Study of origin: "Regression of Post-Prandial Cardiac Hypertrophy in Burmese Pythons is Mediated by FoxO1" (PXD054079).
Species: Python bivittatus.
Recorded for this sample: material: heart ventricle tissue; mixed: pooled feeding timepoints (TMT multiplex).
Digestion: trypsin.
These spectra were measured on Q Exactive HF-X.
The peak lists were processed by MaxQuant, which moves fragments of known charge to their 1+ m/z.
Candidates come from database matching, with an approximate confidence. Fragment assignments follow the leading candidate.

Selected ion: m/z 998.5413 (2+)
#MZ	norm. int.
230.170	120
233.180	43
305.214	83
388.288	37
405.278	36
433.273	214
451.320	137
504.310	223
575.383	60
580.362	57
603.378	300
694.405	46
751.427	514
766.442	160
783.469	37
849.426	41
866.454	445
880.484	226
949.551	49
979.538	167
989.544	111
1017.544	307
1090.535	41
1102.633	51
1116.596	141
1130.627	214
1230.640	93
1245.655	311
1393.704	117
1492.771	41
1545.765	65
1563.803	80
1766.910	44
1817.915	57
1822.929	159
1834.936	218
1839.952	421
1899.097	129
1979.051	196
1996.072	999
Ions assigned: 1996.072: precursor, 751.427: y4, 866.454: y5, 1245.655: b8, 1017.544: b6, 603.378: b3, 880.484: b5, 504.310: b2, 433.273: b1, 1130.627: b7, 979.538: y6, 766.442: b4, 1116.596: y7, 451.320: y1, 1393.704: y9, 989.544: precursor-H2O++, 1230.640: y8, 305.214: cleaved tag, 1563.803: y11, 1545.765: b11, 575.383: a3, 580.362: y2, 1102.633: a7, 694.405: y3, 1492.771: y10, 849.426: y5-NH3, 405.278: a1
Putative peptide: (+304.21)-QAVYNHLN(+0.98)GNEK(+304.21) - almost certain
Modifications: a TMTpro tag on the N-terminus, deamidation on N8 and a TMTpro tag on K12; Molecular formula: C75[13C]14H140N20[15N]4O27; Calculated monoisotopic mass: 1995.0671 Da; Error: +0.5 ppm; Intensity explained: 77%; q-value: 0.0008; Source protein: Alpha-aminoadipic semialdehyde synthase, mitochondrial-like (LOC103060009, A0A9F2RAG2); Location: 18-29; Observed mass: 1995.068 Da; Stretches of unproven order: none